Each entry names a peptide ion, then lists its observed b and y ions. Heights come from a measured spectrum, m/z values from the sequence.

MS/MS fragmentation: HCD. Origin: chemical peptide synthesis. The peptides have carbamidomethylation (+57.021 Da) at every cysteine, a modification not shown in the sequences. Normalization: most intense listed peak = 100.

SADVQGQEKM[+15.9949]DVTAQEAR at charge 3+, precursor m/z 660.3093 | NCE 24
159.076	26	b2
175.119	3	y1
246.156	9	y2
252.132	2	y4++
274.103	57	b3
287.651	2	y5++
338.175	8	y6++
373.172	29	b4
375.199	7	y3
387.709	2	y7++
472.228	2	b9++
501.230	14	b5
503.257	21	y4
518.740	2	y9++
545.745	4	b10++
558.252	3	b6
574.294	31	y5
582.788	11	y10++
603.259	28	b11++
647.309	10	y11++
652.793	25	b12++
675.342	100	y6
686.310	4	b7
703.317	12	b13++
711.338	6	y12++
738.835	4	b14++
739.849	89	y13++
774.410	11	y7
802.865	1	b15++
803.878	66	y14++
815.353	5	b8
853.412	25	y15++
867.386	2	b16++
889.437	12	y8
902.905	4	b17++
910.926	61	y16++
943.448	3	b9
946.444	2	y17++
1036.473	4	y9
1090.483	2	b10
1164.568	1	y10
1205.510	4	b11
1293.610	1	y11
1304.579	3	b12

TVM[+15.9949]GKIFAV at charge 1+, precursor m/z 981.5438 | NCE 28
348.159	19	b3
405.180	10	b4
533.275	42	b5
577.371	8	y5
634.392	14	y6
646.359	100	b6
781.428	15	y7
793.428	49	b7
864.465	58	b8

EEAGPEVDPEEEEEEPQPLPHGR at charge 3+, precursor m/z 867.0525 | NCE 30
175.119	6	y1
232.140	19	y2
233.630	9	y4++
259.092	49	b2
330.130	9	b3
338.698	10	y6++
369.199	8	y3
387.151	4	b4
402.727	1	y7++
451.254	25	y8++
466.252	100	y4
484.204	2	b5
515.775	1	y9++
579.336	5	y5
613.246	3	b6
644.818	1	y11++
676.389	82	y6
709.339	2	y12++
712.315	6	b7
773.860	2	y13++
804.448	5	y7
827.342	5	b8
838.382	1	y14++
886.908	33	y15++
901.500	65	y8
924.395	1	b9
944.421	12	y16++
993.956	6	y17++
1030.543	9	y9
1053.437	2	b10
1058.477	2	y18++
1107.003	10	y19++
1135.514	7	y20++
1159.585	7	y10
1171.033	5	y21++
1182.480	2	b11
1288.628	7	y11
1311.522	2	b12
1417.671	5	y12
1440.565	2	b13
1546.713	3	y13
1675.756	1	y14
1772.809	5	y15
1887.836	1	y16

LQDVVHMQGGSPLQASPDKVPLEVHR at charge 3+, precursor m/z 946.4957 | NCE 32
175.119	22	y1
242.150	17	b2
312.178	4	y2
357.177	32	b3
411.246	15	y3
456.245	19	b4
555.314	7	b5
625.303	7	b12++
638.854	10	y11++
674.373	7	y12++
692.373	21	b6
738.402	7	y13++
745.875	5	b14++
750.426	100	y6
781.393	4	b15++
823.413	11	b7
843.470	12	y15++
849.494	26	y7
886.986	3	y16++
915.497	6	y17++
944.008	24	y18++
951.472	16	b8
977.589	18	y8
1008.037	19	y19++
1044.531	8	b20++
1065.515	4	b10
1073.557	29	y20++
1092.616	5	y9
1142.087	46	y21++
1152.547	22	b11
1189.669	59	y10
1276.701	21	y11
1347.738	16	y12
1362.683	15	b13
1362.698	15	y25++
1561.779	4	b15
1685.933	5	y15

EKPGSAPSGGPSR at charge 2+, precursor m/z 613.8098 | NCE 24
258.145	5	b2
355.198	1	b3
485.241	100	y11++
499.251	2	b5
549.289	8	y12++
570.288	5	b6
657.331	15	y7
728.369	4	y8
815.401	2	y9
872.422	4	y10
969.475	83	y11